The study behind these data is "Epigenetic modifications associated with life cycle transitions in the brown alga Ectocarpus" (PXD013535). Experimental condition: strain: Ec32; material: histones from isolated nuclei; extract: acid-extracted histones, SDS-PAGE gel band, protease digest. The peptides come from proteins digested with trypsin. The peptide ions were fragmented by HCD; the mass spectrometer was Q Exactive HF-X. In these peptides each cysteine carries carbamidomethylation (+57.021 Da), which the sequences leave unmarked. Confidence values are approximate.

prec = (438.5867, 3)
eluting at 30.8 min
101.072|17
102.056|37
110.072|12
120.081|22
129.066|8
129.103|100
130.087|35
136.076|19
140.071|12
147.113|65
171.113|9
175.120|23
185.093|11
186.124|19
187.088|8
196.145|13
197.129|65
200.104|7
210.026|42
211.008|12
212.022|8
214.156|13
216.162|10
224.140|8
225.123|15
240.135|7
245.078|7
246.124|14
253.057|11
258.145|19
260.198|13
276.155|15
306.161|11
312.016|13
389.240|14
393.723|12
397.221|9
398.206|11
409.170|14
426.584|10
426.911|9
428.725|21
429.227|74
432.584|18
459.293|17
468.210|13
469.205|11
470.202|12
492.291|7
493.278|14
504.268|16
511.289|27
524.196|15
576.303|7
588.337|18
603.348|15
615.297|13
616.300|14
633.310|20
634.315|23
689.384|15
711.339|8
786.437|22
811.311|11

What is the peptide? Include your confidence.
QTGKLPTEAQLK
Confidence: confident
Competing matches: none close

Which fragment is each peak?
101.072 is a1 | 102.056 is imm(E) | 129.103 is y1-H2O | 130.087 is y1-NH3 | 147.113 is y1 | 260.198 is y2 | 393.723 is y7^2+ | 397.221 is b4-H2O | 398.206 is b4-NH3 | 432.584 is precursor-H2O^3+ | 459.293 is y4 | 511.289 is b5-NH3 | 588.337 is y5 | 689.384 is y6 | 786.437 is y7

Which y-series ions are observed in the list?
y1, y2, y4, y5, y6 and y7.

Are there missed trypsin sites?
1, on the C-terminal side of K4.

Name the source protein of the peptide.
Geranylgeranyl diphosphate reductase, chloroplastic (GGR, D7FRX5), residues 364 to 375.